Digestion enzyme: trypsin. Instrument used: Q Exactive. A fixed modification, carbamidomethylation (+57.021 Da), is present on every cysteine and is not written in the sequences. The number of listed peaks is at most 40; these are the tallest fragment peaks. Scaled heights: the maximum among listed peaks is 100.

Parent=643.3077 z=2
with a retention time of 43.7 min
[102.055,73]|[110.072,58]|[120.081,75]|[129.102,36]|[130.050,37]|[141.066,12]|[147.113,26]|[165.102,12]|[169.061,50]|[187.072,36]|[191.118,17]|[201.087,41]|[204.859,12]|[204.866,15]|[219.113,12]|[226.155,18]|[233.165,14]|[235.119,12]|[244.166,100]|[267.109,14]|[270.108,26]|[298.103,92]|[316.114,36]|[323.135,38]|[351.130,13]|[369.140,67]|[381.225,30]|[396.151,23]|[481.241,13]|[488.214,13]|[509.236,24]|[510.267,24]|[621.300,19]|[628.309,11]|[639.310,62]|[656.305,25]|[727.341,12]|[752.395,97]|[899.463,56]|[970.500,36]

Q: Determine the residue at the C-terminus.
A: K = lysine.

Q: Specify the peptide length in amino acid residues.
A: 11 amino acid residues.

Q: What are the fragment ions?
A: y1 at 147.113, y2 at 244.166, y3 at 381.225, y4 at 510.267, y5 at 639.310, y6 at 752.395, y7 at 899.463, y8 at 970.500, b2 at 187.072, b3 at 316.114, y1-H2O at 129.102, y2-H2O at 226.155, y5-H2O at 621.300, b2-H2O at 169.061, b3-H2O at 298.103, b4-H2O at 369.140, a1 at 102.055, internal AF-CO at 191.118, internal EA at 201.087, internal AF at 219.113, internal HP at 235.119, internal EH at 267.109, internal EEH at 396.151, internal LEEH at 509.236, imm H at 110.072, imm F at 120.081

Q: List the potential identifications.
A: EGEAFLEEHPK (confidence 99%)